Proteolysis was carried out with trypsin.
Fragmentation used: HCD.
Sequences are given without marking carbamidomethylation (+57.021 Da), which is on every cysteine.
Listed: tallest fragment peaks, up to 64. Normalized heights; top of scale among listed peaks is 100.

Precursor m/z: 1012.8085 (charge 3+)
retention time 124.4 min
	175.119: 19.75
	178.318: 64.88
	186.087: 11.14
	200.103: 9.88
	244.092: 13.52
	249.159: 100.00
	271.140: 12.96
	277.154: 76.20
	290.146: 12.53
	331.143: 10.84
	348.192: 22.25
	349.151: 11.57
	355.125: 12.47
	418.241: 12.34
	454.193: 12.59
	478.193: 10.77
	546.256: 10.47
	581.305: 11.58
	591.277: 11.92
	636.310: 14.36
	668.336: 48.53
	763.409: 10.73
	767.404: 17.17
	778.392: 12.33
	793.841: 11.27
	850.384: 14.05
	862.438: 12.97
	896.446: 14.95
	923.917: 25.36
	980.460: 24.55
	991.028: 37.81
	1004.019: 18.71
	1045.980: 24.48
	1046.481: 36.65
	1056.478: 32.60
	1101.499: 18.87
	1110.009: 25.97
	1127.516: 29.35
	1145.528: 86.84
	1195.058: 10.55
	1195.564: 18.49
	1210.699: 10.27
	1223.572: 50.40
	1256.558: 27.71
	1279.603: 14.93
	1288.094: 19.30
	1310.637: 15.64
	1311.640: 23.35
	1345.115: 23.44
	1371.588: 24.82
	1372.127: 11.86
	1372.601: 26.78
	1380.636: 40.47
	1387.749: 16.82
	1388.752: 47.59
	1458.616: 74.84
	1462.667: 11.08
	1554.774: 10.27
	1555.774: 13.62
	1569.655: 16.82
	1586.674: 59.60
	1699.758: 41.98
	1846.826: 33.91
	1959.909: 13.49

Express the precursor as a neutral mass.
In daltons, 3035.404, from (m/z − 1.00728) × 3.

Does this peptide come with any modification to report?
Nope.

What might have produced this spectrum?
IYANEGVAQMLFLQSDEACEVSYKDR
Certainty: 99%

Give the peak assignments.
175.119 -> y(1), 186.087 -> int AN, 200.103 -> int AQ, 244.092 -> int NE, 249.159 -> a(2), 277.154 -> b(2), 290.146 -> y(2), 331.143 -> int AQM, 348.192 -> b(3), 349.151 -> int YAN, 418.241 -> y(3), 478.193 -> int YANE, 581.305 -> y(4), 591.277 -> b(5), 668.336 -> y(5), 767.404 -> y(6), 793.841 -> y(13)^2, 850.384 -> y(14)^2, 896.446 -> y(7), 923.917 -> y(15)^2, 980.460 -> y(16)^2, 1045.980 -> y(17)^2, 1046.481 -> y(17)^2+i, 1056.478 -> y(8), 1101.499 -> y(18)-NH3^2, 1110.009 -> y(18)^2, 1127.516 -> y(9), 1145.528 -> y(19)^2, 1195.058 -> y(20)^2, 1195.564 -> y(20)^2+i, 1223.572 -> y(21)^2, 1256.558 -> y(10), 1288.094 -> y(22)^2, 1345.115 -> y(23)^2, 1371.588 -> y(11), 1372.127 -> y(24)-NH3^2, 1372.601 -> y(11)+i, 1380.636 -> y(24)^2, 1458.616 -> y(12), 1569.655 -> y(13)-NH3, 1586.674 -> y(13), 1699.758 -> y(14), 1846.826 -> y(15), 1959.909 -> y(16)

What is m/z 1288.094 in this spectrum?
m/z 1288.094: y(22)^2, the last 22 residues (EGVAQMLFLQSDEACEVSYKDR), charge 2+.

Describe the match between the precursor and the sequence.
The calculated m/z comes out at 1012.8074, for an error of +1.1 ppm.

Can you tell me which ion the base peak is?
At m/z 249.159 the ion is a(2), which denotes the first 2 residues (IY), charge 1+, minus CO.